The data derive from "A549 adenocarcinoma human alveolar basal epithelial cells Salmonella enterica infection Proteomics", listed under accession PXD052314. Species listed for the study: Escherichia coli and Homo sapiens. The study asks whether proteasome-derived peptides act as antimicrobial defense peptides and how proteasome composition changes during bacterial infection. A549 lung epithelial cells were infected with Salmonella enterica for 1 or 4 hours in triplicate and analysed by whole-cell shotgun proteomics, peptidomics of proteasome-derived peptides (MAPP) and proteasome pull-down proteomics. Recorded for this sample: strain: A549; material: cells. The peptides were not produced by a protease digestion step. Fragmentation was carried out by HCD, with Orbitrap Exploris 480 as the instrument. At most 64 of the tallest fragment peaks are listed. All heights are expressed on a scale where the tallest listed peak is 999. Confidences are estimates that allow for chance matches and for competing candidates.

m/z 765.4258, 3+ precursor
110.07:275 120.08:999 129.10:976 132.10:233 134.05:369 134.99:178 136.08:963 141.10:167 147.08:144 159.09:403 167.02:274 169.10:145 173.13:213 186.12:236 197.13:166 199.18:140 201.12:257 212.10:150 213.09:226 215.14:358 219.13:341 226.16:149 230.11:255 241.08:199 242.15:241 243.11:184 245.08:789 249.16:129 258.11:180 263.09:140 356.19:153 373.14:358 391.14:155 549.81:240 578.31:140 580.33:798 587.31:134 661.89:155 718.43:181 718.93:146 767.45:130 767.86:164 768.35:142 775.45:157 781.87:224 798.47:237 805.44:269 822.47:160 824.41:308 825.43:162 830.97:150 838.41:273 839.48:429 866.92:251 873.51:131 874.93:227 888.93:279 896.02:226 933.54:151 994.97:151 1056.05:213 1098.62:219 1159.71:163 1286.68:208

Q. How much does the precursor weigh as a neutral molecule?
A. A neutral mass of 2293.256 Da follows from (m/z − 1.00728) × 3.

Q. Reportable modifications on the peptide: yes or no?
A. Modifications to report: none.

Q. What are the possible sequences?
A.
* YRFLPQKIIYLNQLLQED [near certain, 99%]

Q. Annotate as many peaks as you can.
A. 134.05 y1, 263.09 y2, 391.14 y3, 580.33 b4, 805.44 b6, 933.54 b7, 1159.71 b9, 661.89 b10^2, 718.43 b11^2, 775.45 b12^2, 839.48 b13^2, 896.02 b14^2, 245.08 y2-H2O, 373.14 y3-H2O, 830.97 b13-NH3^2, 356.19 int(LNQ), 120.08 imm. F, 136.08 imm. Y

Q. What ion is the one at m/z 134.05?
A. Ion y1 is the peak at m/z 134.05: the last residue (D), charge 1+.

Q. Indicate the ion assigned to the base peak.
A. The ion imm. F accounts for m/z 120.08: the immonium ion of phenylalanine.

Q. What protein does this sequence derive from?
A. Proteasome activator complex subunit 2 (PSME2, Q9UL46, Homo sapiens), residues 33 to 50.